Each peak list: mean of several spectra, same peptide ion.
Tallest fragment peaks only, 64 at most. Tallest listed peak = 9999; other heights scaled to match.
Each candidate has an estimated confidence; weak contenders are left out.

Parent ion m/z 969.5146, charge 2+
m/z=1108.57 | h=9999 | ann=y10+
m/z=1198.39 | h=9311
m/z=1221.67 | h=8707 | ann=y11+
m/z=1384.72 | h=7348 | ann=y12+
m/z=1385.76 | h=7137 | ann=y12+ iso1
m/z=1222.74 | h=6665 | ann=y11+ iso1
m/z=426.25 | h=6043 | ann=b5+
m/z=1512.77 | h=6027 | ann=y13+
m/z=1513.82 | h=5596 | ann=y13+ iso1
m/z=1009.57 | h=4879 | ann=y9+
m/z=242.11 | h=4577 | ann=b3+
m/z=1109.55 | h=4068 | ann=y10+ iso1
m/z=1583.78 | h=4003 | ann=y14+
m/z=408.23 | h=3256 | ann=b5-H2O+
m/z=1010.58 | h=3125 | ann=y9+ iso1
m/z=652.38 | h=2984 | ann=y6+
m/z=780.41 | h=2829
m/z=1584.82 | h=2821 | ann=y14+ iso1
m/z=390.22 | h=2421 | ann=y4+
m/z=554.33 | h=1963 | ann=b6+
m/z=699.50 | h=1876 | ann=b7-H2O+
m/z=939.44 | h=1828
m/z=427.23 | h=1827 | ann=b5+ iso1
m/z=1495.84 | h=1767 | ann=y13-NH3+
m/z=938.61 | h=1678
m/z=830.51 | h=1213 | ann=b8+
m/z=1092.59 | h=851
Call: SGPLAQYIVEDIYVSGVK
Assignment confidence: confident, 99%
Mods: none | Intensity explained: 86% | Backbone bonds with an ion: 9 of 17 | From protein: PTS system glucitol/sorbitol-specific EIIB component (srlE, P56580) | Protein positions: 96-113

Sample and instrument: Organism of origin: Escherichia coli. Note that fragmentation was by HCD. Fragments were measured at unit resolution, so match them within 0.5 m/z.